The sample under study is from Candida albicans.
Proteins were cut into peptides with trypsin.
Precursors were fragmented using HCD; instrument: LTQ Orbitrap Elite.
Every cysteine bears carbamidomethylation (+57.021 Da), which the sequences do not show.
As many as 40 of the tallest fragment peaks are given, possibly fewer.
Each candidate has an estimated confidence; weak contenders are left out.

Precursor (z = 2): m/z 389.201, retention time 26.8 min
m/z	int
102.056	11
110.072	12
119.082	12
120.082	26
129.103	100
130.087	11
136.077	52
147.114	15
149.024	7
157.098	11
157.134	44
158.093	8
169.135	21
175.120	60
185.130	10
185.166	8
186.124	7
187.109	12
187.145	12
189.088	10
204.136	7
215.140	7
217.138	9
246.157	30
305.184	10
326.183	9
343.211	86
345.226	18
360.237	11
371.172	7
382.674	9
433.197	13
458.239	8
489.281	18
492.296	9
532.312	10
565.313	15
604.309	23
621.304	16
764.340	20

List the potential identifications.
GVYDPAR
Match confidence: near certain

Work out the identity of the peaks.
- 175.120: y1
- 246.157: y2
- 343.211: y3
- 458.239: y4
- 621.304: y5
- 157.098: b2
- 158.093: y1-NH3
- 326.183: y3-NH3
- 129.103: a2
- 136.077: immonium Y
Likely co-fragmented peptide: ALITCDEGKR (3+, m/z 388.20): b2 185.130, y3 360.237, y4 489.281, y5 604.309, y6 764.340